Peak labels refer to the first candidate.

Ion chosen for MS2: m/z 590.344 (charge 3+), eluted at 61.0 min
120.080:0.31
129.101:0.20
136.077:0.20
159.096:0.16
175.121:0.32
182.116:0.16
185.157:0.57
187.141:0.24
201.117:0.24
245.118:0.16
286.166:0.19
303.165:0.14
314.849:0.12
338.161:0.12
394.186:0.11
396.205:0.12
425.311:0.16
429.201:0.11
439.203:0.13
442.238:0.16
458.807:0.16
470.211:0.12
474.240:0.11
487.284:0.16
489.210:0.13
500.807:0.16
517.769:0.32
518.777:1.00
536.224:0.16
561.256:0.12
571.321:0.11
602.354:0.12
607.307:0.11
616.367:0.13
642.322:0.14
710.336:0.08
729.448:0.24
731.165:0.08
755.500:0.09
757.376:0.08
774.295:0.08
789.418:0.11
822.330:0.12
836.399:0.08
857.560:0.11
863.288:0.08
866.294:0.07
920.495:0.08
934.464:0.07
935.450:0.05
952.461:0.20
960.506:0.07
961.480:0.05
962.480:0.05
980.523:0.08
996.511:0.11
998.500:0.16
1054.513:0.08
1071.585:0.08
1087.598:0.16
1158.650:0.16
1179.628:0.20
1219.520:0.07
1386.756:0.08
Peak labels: y5+ 616.367, y6+ 729.448, y7+ 857.560, y9+ 1087.598, y10+ 1158.650, y12+ 1386.756, y1-H2O+ 129.101, y10-NH3++ 571.321
Leading candidate: VIAVDIADDKLELARK [very likely, 90%]
Modified residues: none; Molecular formula: C78H137N21O25; Calculated mass: 1768.0094 Da; Source protein: Alcohol dehydrogenase (Cgl2807, Q8NLX9); Taxon: Corynebacterium glutamicum; Observed mass: 1768.010 Da

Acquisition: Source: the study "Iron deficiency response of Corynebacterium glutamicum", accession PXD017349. The sample comes from Corynebacterium glutamicum ATCC 13032. The sample: strain: ATCC 13032; genotype: wild type; material: cells; medium: glucose minimal medium; time: late exponential phase; treatment: regular iron; dose: 36 µM iron. Cleaved with trypsin. MS/MS acquired on TripleTOF 6600.